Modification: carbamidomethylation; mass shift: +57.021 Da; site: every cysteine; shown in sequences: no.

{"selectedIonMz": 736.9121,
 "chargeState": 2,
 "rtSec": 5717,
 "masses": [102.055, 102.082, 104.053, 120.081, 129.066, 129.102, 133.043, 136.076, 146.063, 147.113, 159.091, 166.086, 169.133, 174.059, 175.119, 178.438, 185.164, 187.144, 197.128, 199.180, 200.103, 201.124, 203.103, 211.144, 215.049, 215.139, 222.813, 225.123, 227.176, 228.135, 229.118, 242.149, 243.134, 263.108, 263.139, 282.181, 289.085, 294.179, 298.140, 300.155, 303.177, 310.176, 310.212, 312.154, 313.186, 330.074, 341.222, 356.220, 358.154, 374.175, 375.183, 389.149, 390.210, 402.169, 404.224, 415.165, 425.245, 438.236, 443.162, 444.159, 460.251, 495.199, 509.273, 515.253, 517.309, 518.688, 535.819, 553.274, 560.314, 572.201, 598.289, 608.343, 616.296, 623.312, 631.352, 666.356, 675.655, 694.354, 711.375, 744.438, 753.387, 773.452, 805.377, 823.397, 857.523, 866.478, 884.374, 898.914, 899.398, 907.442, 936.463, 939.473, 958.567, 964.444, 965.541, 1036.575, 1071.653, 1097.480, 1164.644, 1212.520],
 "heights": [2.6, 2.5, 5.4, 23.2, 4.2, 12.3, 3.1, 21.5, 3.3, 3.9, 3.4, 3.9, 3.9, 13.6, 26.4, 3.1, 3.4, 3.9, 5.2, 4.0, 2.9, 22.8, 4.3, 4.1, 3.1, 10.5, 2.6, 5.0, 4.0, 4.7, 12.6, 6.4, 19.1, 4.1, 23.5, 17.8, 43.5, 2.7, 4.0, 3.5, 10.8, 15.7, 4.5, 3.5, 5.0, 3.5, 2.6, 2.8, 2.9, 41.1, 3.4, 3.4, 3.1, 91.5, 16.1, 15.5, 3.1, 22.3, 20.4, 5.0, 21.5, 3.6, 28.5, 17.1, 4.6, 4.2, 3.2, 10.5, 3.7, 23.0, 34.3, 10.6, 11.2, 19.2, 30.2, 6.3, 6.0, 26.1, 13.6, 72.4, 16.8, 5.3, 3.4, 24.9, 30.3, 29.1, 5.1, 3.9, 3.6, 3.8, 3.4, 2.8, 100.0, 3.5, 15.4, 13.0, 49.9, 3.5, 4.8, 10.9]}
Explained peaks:
- y8, 958.567
- b3, 402.169
- y6, 744.438
- y9, 1071.653
- b2, 289.085
- a3, 374.175
- b5-H2O, 598.289
- y7, 857.523
- y5, 631.352
- y1, 175.119
- int DI-CO, 201.124
- b4, 515.253
- y3, 404.224
- b6-H2O, 711.375
- b1, 174.059
- int DI, 229.118
- b5, 616.296
- y2, 303.177
- int IT, 215.139
- imm. M, 104.053
- int IT-H2O, 197.128
- int IN, 228.135
- y4, 517.309
- int II-CO, 199.180
- int II, 227.176
- int IT-CO, 187.144
- a1, 146.063
Rank 1: (+42.01)-MDIITIINLTQR (prob. 0.99)
Formula: C64H113N17O20S
Precursor error: +1.9 ppm
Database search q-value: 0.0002
Source protein: Uncharacterized protein (PSYICH_LOCUS1402, A0A9P0CET9)
Neutral mass: 1471.810 Da

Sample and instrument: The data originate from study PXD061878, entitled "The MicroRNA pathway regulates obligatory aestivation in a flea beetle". The specimen is from Psylliodes chrysocephalus. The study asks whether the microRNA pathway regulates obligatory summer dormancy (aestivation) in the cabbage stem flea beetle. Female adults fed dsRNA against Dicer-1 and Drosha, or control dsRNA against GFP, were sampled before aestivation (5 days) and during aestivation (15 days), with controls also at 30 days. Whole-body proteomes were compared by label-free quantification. Proteolysis: trypsin. Tandem mass spectra were obtained on Q Exactive by means of HCD fragmentation.